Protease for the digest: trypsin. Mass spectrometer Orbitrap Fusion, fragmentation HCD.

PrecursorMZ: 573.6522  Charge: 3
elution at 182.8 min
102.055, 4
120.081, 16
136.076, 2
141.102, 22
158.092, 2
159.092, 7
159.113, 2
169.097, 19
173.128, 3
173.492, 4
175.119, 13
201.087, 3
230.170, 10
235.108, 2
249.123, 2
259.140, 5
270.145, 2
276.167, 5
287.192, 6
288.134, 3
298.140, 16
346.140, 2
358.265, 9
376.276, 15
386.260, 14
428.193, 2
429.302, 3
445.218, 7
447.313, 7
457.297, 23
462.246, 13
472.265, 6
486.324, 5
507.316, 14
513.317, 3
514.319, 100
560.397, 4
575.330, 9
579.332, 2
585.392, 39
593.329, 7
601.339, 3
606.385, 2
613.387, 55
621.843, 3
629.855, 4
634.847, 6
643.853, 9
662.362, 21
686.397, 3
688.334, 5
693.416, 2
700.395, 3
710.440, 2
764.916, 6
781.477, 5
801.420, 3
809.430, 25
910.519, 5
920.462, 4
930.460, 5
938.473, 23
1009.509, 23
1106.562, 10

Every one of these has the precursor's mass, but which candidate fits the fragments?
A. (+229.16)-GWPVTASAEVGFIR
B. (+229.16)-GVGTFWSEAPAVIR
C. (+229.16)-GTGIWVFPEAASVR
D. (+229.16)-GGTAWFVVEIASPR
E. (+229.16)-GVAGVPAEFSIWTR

E; (+229.16)-GVAGVPAEFSIWTR.

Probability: 99%
Fragment assignments: 175.119 [y1]; 276.167 [y2]; 462.246 [y3]; 575.330 [y4]; 662.362 [y5]; 809.430 [y6]; 938.473 [y7]; 1009.509 [y8]; 1106.562 [y9]; 287.192 [b1]; 386.260 [b2]; 457.297 [b3]; 514.319 [b4]; 613.387 [b5]; 710.440 [b6]; 781.477 [b7]; 910.519 [b8]; 158.092 [y1-NH3]; 259.140 [y2-NH3]; 445.218 [y3-NH3]; 920.462 [y7-H2O]; 358.265 [a2]; 429.302 [a3]; 486.324 [a4]; 585.392 [a5]; 141.102 [int PA-CO]; 169.097 [int PA]; 201.087 [int AE]; 235.108 [int FS]; 288.134 [int WT]; 298.140 [int PAE]; 102.055 [immonium E]; 120.081 [immonium F]; 159.092 [immonium W]; 230.170 [cleaved tag]